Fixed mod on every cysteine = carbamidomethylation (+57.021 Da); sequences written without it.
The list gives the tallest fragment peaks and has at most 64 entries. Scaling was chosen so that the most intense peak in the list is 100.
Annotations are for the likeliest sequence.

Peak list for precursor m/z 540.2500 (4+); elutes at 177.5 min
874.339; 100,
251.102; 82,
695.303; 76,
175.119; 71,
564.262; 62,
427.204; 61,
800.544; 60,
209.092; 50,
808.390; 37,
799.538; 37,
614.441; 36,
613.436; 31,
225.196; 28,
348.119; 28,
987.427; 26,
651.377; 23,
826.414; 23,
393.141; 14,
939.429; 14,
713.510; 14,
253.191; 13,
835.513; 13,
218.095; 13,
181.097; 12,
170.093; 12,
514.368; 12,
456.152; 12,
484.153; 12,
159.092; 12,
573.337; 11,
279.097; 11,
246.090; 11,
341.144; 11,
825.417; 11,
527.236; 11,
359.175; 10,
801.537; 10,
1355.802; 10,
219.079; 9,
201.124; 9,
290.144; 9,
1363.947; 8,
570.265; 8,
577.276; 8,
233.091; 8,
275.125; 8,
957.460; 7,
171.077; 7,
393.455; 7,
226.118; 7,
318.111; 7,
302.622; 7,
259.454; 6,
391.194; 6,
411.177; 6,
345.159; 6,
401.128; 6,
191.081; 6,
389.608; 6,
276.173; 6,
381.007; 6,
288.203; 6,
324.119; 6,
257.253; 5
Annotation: y(1) (175.119) | y(2) (290.144) | y(3) (427.204) | y(4) (564.262) | y(5) (695.303) | y(6) (808.390) | y(7) (939.429) | y(8)²⁺ (527.236) | b(2)-H2O (209.092) | b(3)-H2O (324.119) | b(4)-H2O (484.153) | b(7)-H2O (874.339) | b(8)-H2O (987.427) | NM-CO internal (218.095) | NM internal (246.090) | HH internal (275.125) | VNM internal (345.159) | NML internal (359.175) | FKD internal (391.194)
ID: EPDCFKDIVNMLMHHDR via the M+1 peak - 0.90
Chemical formula: C91H141N27O28S3
Calculated monoisotopic mass: 2155.9602 Da
Bonds covered: 8 of 16
Protein's organism: Homo sapiens
Residues whose order the peaks leave open: E1-V9

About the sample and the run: Organism(s): Homo sapiens. Recorded for this sample: material: colon mucosa biopsy (sigmoid); clinical group: ulcerative colitis (non-inflamed tissue); method: nanoLC C18, Q Exactive Plus, positive DDA, label-free. Proteins were subjected to digestion with trypsin. Ion dissociation was performed by HCD.